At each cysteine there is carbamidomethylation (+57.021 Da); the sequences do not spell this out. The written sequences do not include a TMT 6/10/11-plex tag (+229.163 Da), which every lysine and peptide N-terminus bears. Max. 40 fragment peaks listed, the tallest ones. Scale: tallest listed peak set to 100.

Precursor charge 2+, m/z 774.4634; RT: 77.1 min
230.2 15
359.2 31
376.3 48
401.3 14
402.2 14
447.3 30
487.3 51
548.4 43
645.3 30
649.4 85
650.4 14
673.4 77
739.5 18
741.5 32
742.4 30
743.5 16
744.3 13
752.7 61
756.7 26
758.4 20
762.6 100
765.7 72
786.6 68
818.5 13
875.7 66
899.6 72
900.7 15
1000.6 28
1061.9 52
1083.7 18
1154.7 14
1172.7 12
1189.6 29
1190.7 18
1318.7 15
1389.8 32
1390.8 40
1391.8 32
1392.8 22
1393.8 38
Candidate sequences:
- EQWLLTTAK [99%]
Modified residues: only the fixed ones
Calculated mass: 1546.9125 Da
Intensity explained: 66%
Precursor neutral mass: 1546.912 Da
Order not shown by the fragments: none
Explained peaks: 359.2 -> b1 | 376.3 -> y1 | 447.3 -> y2 | 487.3 -> b2 | 548.4 -> y3 | 645.3 -> a3 | 649.4 -> y4 | 650.4 -> y4 13C | 673.4 -> b3 | 758.4 -> a4 | 762.6 -> y5 | 765.7 -> precursor-18^2+ | 786.6 -> b4 | 875.7 -> y6 | 899.6 -> b5 | 900.7 -> b5 13C | 1000.6 -> b6 | 1083.7 -> b7-18 | 1154.7 -> b8-18 | 1172.7 -> b8 | 1189.6 -> y8 | 1190.7 -> y8 13C

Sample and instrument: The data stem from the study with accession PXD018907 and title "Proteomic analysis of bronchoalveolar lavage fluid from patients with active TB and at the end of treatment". Taxonomy: Homo sapiens. Experimental condition: material: bronchoalveolar lavage fluid supernatant; mixed groups: active TB pretreatment and end of treatment in one TMT set; extract: albumin and IgG depleted, C18 StageTip fractionated peptides; fraction: fraction 6. Enzyme used for proteolysis: trypsin. MS instrument: Orbitrap Fusion Lumos | fragmentation: CID. Fragment m/z values are accurate only to about 0.5.